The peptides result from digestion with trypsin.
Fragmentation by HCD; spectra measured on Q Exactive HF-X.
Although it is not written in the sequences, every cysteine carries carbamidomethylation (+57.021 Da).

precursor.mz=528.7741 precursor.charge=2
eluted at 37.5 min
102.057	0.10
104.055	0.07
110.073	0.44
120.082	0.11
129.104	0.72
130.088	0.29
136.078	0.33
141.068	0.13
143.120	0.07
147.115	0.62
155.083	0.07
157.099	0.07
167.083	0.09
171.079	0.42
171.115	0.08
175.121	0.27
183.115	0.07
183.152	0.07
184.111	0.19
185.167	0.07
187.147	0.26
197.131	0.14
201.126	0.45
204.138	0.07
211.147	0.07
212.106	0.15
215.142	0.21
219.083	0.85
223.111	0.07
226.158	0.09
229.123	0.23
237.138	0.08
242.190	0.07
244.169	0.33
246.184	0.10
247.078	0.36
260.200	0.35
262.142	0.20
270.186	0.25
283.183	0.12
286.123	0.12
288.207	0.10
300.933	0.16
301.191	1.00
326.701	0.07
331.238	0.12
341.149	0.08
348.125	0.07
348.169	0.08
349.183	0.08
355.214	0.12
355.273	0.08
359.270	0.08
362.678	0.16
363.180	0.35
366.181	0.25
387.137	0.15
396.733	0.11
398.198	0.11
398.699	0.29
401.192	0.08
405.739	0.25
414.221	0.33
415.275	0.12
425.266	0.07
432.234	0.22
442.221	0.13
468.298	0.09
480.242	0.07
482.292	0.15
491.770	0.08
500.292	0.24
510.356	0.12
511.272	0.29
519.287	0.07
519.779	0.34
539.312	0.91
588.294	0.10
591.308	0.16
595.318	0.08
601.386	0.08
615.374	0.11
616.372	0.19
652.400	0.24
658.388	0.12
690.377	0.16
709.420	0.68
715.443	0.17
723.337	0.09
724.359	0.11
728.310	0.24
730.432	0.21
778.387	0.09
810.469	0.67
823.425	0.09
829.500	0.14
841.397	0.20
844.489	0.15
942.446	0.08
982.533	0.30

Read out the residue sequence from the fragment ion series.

The precursor is at m/z 528.7741, its charge is 2+, and its neutral mass is 1055.534 Da.

For the y series, read from the C-terminus and start from water plus a proton (19.018):
y1 175.121: +156.103 = R
y2 288.207: +113.086 = L/I
y3 425.266: +137.059 = H
y4 482.292: +57.026 = G
y5 539.312: +57.020 = G
y6 652.400: +113.088 = L/I
y7 709.420: +57.020 = G
y8 810.469: +101.049 = T
Intact peptide (MH+) less the final y ion: 246.07 = a gap that may be D + M (this step gives no order)

The b ions, taken from the N-terminus, build up from a proton (1.007):
b2 247.078: +246.071 = a gap that may be D + M (this step gives no order)
b3 348.125: +101.047 = T

That gives {246.071}TGLGGHLR; these steps do not settle the rest. Mass does not tell L from I, so L stands for either.

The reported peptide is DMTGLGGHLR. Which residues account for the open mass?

- DM: calculated 246.067, observed 246.071
Total: 1055.518 Da calculated, 1055.534 Da from the precursor.

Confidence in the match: 0.99
Interpreted peaks: 104.06: imm. M | 110.07: imm. H | 175.12: y1 | 219.08: a2 | 247.08: b2 | 288.21: y2 | 326.70: y6^2+ | 348.13: b3 | 355.21: y7^2+ | 387.14: b4-H2O | 396.73: y8-H2O^2+ | 405.74: y8^2+ | 425.27: y3 | 482.29: y4 | 539.31: y5 | 652.40: y6 | 709.42: y7 | 810.47: y8